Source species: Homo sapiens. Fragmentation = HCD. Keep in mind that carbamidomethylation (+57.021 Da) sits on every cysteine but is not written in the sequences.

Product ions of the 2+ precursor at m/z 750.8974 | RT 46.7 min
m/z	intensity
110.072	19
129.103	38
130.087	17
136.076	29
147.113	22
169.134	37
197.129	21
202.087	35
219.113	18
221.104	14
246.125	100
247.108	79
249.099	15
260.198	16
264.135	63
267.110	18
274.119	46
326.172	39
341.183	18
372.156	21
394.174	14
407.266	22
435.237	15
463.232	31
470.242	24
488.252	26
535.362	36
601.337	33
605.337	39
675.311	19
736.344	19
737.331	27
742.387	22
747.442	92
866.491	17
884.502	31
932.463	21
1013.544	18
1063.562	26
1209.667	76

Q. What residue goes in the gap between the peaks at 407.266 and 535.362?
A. The residue mass of lysine (K) is 128.095, which matches the gap of 128.096.

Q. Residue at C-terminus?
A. That is lysine (K).

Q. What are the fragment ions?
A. imm H (110.072), y1-H2O (129.103), y1-NH3 (130.087), imm Y (136.076), y1 (147.113), PV-CO internal (169.134), PV internal (197.129), EH-H2O internal (249.099), y2 (260.198), a2 (264.135), EH internal (267.110), b2-H2O (274.119), PVE internal (326.172), PDK internal (341.183), b3-NH3 (372.156), y3 (407.266), PVEH internal (463.232), b4-H2O (470.242), b4 (488.252), y4 (535.362), PDKFL internal (601.337), y10^2+ (605.337), PVEHPD internal (675.311), b6-H2O (736.344), b6-NH3 (737.331), prec-NH3^2+ (742.387), y6 (747.442), y7-H2O (866.491), y7 (884.502), y8 (1013.544), y10 (1209.667)

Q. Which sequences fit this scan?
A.
1. QYPVEHPDKFLK - 0.99

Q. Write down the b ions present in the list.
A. b4.